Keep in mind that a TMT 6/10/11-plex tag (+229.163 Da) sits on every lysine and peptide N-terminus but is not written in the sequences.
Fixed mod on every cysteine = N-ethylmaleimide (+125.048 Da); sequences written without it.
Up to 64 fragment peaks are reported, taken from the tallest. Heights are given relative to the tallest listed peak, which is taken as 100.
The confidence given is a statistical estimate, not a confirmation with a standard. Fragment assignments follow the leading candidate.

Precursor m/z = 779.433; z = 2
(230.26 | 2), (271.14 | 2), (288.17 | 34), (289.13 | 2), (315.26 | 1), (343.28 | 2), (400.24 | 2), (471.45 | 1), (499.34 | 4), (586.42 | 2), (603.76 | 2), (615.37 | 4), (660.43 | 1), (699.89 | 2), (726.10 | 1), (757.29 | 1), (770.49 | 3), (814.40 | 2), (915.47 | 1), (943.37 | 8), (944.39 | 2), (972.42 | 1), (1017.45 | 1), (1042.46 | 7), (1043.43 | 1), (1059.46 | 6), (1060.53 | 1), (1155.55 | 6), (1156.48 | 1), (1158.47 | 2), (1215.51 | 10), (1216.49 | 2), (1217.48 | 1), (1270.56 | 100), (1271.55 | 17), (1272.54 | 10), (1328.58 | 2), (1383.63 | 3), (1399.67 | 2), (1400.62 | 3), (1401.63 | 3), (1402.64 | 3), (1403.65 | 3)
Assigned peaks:
y2	288.17
y5	615.37
y8	1059.46
y10	1215.51
b1	343.28
b2	400.24
b3	499.34
b5	814.40
b6	943.37
b8	1155.55
b9	1270.56
b10	1383.63
y2-NH3	271.14
a1	315.26
precursor-H2O²⁺	770.49
b6 M+1	944.39
y8 M+1	1060.53
b8 M+1	1156.48
y10 M+1	1216.49
b9 M+1	1271.55
Candidate: LGVSCEVIDLR - 0.99
Formula: C65[13C]4H117N16[15N]O21S
Calculated monoisotopic mass: 1556.8435 Da
Explained intensity: 79%
Bonds covered: 8 of 10
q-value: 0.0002
Organism: Mus musculus
Order not fixed by the main ion series: S4-C5, V7-I8

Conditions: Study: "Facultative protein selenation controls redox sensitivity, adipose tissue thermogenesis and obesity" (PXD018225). The sample under study is from Mus musculus. The protease here was trypsin. Precursors were fragmented using CID; instrument: LTQ Orbitrap Velos. Fragment tolerance: 0.5 m/z.